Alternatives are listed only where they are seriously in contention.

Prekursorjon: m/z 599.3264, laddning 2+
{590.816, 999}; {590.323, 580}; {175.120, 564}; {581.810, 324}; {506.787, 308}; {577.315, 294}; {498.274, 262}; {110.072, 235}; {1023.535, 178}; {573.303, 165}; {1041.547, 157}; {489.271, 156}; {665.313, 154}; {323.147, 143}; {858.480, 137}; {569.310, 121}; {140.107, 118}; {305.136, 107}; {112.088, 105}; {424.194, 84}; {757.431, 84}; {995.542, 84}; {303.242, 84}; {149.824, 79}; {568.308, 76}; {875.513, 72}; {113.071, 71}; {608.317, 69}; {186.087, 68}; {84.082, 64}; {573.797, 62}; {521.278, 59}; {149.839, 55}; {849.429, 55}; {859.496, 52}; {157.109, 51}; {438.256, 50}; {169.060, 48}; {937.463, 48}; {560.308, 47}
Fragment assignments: 175.12 y1 +R, 875.51 y7, 438.26 y7++, 506.79 y8++ +H, 186.09 b2 +GQ, 323.15 b3 +H, 424.19 b4 +T, 608.32 b5 +K[Propionyl], 1023.54 b9, 157.11 y1-H2O, 757.43 y6-NH3, 858.48 y7-NH3, 995.54 y8-NH3, 498.27 y8-NH3++, 169.06 b2-NH3, 305.14 b3-H2O, 849.43 b8-H2O, 590.32 prec-H2O++, 590.82 prec-NH3++, 110.07 H immonium, 112.09 R-NH3 immonium
ID: GQHTK[Propionyl]TTGRR
Certainty: 90%
Modified residues: propionylation on K5; Elemental formula: C48H84N20O16; Monoisotopic mass: 1196.6374 Da; Mass error: +0.7 ppm; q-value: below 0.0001; Protein's organism: Homo sapiens; Order not fixed by the main ion series: G1-Q2, T6-R9

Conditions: The sample material stems from Homo sapiens. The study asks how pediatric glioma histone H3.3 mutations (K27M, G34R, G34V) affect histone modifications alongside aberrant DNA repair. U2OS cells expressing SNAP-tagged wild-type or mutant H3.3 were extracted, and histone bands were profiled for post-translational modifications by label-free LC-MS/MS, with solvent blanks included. The protein sample was treated with trypsin for digestion. Instrument: Q Exactive HF, HCD.